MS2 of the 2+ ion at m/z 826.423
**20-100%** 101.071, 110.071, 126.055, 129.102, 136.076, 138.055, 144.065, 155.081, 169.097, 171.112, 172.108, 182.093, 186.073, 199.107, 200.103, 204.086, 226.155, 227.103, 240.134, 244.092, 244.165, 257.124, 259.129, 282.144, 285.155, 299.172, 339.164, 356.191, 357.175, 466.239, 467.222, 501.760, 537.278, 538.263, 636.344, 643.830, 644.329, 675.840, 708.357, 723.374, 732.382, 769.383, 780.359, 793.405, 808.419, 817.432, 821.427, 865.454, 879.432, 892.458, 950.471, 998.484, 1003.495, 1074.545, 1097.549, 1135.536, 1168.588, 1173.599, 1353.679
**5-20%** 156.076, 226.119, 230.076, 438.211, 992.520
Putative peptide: QAVGQAVTQHAVNELS (probable, 90%)
Molecular formula: C69H114N22O25 | Share of listed intensity explained: 55% | Backbone bonds with an ion: 7 of 15 | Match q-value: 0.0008
Peak identities: 769.38 (y7), 998.48 (y9), 1097.55 (y10), 1168.59 (y11), 1353.68 (y13), 200.10 (b2), 299.17 (b3), 356.19 (b4), 879.43 (y8-H2O), 182.09 (b2-H2O), 282.14 (b3-NH3), 339.16 (b4-NH3), 466.24 (b5-H2O), 467.22 (b5-NH3), 537.28 (b6-H2O), 538.26 (b6-NH3), 636.34 (b7-H2O), 865.45 (b9-H2O), 1003.50 (b10-NH3), 501.76 (b10-H2O^2), 1074.55 (b11-NH3), 1173.60 (b12-NH3), 643.83 (b13-H2O^2), 644.33 (b13-NH3^2), 708.36 (b14-H2O^2), 101.07 (a1), 172.11 (a2), 171.11 (int(AV)), 244.09 (int(NE)), 257.12 (int(GQA)), 285.16 (int(VGQ)), 357.18 (int(NEL)), 438.21 (int(TQHA)), 110.07 (imm(H))

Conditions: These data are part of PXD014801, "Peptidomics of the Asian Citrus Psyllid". The sample originates from Diaphorina citri. The peptides were analyzed without enzymatic digestion. The measurements were made on Orbitrap Fusion Lumos.